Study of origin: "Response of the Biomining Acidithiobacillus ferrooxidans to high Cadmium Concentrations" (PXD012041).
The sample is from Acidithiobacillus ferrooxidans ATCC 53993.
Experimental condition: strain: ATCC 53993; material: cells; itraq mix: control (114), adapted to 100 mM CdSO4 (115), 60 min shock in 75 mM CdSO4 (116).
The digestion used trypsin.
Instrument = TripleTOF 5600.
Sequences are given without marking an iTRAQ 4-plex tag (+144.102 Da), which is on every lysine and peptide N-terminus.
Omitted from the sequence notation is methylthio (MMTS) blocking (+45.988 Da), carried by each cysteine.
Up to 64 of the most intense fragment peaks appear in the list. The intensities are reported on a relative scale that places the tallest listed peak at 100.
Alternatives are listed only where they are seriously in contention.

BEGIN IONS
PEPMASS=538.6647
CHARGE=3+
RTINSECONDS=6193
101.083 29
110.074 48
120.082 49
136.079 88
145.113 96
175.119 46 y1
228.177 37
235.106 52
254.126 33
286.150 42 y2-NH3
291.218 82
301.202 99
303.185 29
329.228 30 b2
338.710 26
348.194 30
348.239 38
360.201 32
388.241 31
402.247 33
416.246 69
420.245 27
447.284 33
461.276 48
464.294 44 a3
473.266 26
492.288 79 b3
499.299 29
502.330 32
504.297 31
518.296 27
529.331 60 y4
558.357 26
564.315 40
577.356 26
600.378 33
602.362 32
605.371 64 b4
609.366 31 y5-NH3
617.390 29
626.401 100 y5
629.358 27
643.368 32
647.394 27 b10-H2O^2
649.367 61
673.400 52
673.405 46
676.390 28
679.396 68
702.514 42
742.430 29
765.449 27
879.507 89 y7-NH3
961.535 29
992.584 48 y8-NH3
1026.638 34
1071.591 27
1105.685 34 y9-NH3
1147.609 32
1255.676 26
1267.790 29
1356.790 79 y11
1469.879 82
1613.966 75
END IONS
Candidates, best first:
  IAYLINRPILQR	0.99
Chemical formula: C72[13C]3H128N21[15N]O17
Calculated mass: 1612.9899 Da
Mass error: -10.9 ppm
Cleavages seen: 7 of 11
Protein match: Phosphate acyltransferase (plsX, A0A2W1JZQ8)
Protein positions: 261-272
Taxon: Acidithiobacillus ferrooxidans
Neutral mass: 1612.972 Da